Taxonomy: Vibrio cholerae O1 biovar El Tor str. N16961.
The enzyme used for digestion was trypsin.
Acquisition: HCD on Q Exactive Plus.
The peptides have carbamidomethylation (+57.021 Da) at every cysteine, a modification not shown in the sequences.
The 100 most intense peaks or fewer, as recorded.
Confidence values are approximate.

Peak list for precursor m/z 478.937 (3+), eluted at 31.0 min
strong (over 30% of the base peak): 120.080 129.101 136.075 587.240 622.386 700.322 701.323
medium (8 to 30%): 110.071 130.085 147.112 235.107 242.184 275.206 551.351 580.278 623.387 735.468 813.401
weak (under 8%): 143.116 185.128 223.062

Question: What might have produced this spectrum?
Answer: {"GEREDLIAYLKK": "99%"}

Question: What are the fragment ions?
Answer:
y1-H2O 129.101
y1-NH3 130.085
immonium Y 136.075
y1 147.112
internal IA 185.128
internal AY 235.107
internal LK 242.184
y2 275.206
y4 551.351
b5 587.240
y5 622.386
y5 M+1 623.387
b6 700.322
b6 M+1 701.323
y6 735.468
b7 813.401

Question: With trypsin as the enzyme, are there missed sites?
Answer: Count: 2. Location: after R3 and K11.

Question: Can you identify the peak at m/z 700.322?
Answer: It is b6 at m/z 700.322: the first 6 residues (GEREDL), charge 1+.

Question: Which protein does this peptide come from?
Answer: Cytochrome c (CYCS, P62894, Bos taurus), residues 90 to 101.